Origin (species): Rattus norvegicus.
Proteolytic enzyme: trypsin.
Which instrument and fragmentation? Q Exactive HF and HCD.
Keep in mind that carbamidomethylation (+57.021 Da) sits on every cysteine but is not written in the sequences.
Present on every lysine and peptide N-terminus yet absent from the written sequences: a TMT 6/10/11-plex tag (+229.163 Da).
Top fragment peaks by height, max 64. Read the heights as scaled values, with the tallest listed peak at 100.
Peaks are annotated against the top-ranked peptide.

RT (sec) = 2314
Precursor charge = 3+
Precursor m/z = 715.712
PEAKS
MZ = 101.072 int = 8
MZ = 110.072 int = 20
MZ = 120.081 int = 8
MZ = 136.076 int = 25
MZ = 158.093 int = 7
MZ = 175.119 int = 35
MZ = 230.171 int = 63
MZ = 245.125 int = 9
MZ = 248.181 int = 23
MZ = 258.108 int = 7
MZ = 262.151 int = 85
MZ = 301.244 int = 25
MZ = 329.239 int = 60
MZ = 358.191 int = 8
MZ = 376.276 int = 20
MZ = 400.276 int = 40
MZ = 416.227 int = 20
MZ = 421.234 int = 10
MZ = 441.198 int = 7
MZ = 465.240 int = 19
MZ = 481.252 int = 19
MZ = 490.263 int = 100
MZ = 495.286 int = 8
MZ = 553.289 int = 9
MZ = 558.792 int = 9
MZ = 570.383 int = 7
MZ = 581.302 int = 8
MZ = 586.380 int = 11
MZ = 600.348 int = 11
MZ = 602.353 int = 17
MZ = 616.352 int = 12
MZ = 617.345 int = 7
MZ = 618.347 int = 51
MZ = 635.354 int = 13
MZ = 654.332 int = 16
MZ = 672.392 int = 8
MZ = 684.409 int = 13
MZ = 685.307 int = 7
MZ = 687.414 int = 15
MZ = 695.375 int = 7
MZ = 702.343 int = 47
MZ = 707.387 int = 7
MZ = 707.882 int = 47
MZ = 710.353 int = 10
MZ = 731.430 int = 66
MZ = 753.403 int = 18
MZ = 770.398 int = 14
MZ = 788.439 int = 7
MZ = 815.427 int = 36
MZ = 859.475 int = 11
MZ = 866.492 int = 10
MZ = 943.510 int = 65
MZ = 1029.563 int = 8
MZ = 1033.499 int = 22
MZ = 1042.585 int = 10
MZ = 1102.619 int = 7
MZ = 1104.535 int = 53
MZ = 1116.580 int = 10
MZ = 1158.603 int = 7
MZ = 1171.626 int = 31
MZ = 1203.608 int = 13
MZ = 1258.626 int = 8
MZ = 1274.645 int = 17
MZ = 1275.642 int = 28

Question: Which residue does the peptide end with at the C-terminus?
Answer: R (arginine).

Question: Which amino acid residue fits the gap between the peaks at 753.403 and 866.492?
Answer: Observed difference: 113.089. Matching residue: leucine or isoleucine (L/I). Residue mass: 113.084.

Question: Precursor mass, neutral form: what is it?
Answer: 2144.114 Da = 3 × (m/z − 1.00728).

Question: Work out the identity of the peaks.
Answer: 101.072 (Q immonium), 110.072 (H immonium), 136.076 (Y immonium), 158.093 (y1-NH3), 175.119 (y1), 230.171 (whole tag), 416.227 (b2), 553.289 (y5), 600.348 (b4), 654.332 (y6), 753.403 (y7), 788.439 (b6), 859.475 (b7), 866.492 (y8), 1029.563 (y9), 1116.580 (b9), 1158.603 (y10)

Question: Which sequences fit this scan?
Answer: EGALSTAQEYLVTHPSGR (very high)

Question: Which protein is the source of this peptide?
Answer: Advillin (Avil, Q9WU06), residues 669 to 686.

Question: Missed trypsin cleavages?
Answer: No site was missed.